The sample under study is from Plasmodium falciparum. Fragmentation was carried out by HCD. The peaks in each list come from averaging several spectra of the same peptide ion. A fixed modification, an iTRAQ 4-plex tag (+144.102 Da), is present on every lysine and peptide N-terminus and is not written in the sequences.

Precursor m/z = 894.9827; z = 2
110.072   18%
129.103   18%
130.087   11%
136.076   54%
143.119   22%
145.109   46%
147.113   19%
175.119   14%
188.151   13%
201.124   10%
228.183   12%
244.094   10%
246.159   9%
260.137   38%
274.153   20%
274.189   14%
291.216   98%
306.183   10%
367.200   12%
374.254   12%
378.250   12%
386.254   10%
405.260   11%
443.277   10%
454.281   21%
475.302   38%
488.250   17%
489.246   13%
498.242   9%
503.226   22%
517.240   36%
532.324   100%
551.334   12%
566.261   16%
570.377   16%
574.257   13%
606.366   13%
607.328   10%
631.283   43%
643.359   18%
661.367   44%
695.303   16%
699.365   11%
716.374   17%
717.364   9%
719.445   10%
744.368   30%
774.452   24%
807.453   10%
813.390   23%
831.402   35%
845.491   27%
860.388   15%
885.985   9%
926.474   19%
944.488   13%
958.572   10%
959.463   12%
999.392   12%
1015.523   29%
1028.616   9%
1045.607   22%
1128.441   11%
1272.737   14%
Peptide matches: {"DAGEGGLSLAIEGPSK": 0.99}
Formula: C71[13C]6H129N19[15N]2O27; Matched intensity: 60%; Bond coverage: 13 of 15; Order not shown by the fragments: A2-E4
Peak assignments:
110.072   18% <none>
129.103   18% <none>
130.087   11% <none>
136.076   54% <none>
143.119   22% <none>
145.109   46% <tag ion>
147.113   19% <none>
175.119   14% <none>
188.151   13% <none>
201.124   10% <int. LS>
228.183   12% <none>
244.094   10% <int. GEG>
246.159   9% <none>
260.137   38% <b1>
274.153   20% <none>
274.189   14% <y1-NH3>
291.216   98% <y1>
306.183   10% <none>
367.200   12% <none>
374.254   12% <none>
378.250   12% <y2>
386.254   10% <none>
405.260   11% <none>
443.277   10% <none>
454.281   21% <none>
475.302   38% <y3>
488.250   17% <none>
489.246   13% <a4>
498.242   9% <none>
503.226   22% <none>
517.240   36% <b4>
532.324   100% <y4>
551.334   12% <none>
566.261   16% <none>
570.377   16% <none>
574.257   13% <b5>
606.366   13% <none>
607.328   10% <none>
631.283   43% <b6>
643.359   18% <y5-H2O>
661.367   44% <y5>
695.303   16% <none>
699.365   11% <none>
716.374   17% <a7>
717.364   9% <none>
719.445   10% <none>
744.368   30% <b7>
774.452   24% <y6>
807.453   10% <none>
813.390   23% <b8-H2O>
831.402   35% <b8>
845.491   27% <y7>
860.388   15% <none>
885.985   9% <prec-H2O^2+>
926.474   19% <b9-H2O>
944.488   13% <b9>
958.572   10% <y8>
959.463   12% <none>
999.392   12% <none>
1015.523   29% <b10>
1028.616   9% <none>
1045.607   22% <y9>
1128.441   11% <none>
1272.737   14% <y12>